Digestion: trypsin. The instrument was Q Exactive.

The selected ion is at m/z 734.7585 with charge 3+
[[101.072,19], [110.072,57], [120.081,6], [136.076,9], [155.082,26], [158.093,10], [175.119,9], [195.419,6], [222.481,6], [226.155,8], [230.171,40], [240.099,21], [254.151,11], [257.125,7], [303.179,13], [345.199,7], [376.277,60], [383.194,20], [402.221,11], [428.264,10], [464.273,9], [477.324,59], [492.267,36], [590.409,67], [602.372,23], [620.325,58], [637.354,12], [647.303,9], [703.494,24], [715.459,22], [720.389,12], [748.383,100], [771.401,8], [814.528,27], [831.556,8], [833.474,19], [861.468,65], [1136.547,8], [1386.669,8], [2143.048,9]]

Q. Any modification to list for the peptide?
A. Yes: a TMT 6/10/11-plex tag on the N-terminus and a TMT 6/10/11-plex tag on K15.

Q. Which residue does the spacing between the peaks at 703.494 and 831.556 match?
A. Observed 128.062, residue mass 128.059, matched to glutamine (Q).

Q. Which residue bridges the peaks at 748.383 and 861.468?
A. A residue mass of 113.084, that of leucine or isoleucine (L/I), matches the observed gap of 113.085.

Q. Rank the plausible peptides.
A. (tmt)-DFQQLPGVEQQLLTK(tmt), high, 90%

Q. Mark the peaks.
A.
101.072,imm. Q
120.081,imm. F
155.082,PG internal
230.171,intact tag
254.151,PGV internal
257.125,QQ internal
345.199,b1
376.277,y1
383.194,PGVE internal
464.273,a2
477.324,y2
492.267,b2
590.409,y3
620.325,b3
703.494,y4
720.389,a4
748.383,b4
814.528,y5-NH3
831.556,y5
833.474,a5
861.468,b5

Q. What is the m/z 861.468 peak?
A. m/z 861.468 is identified as b5, representing the first 5 residues (DFQQL), charge 1+.

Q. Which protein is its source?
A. Uncharacterized protein col6a3 isoform X1 (col6a3, A0AC58GGD6), residues 11971 to 11985.

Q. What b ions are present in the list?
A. b1, b2, b3, b4 and b5.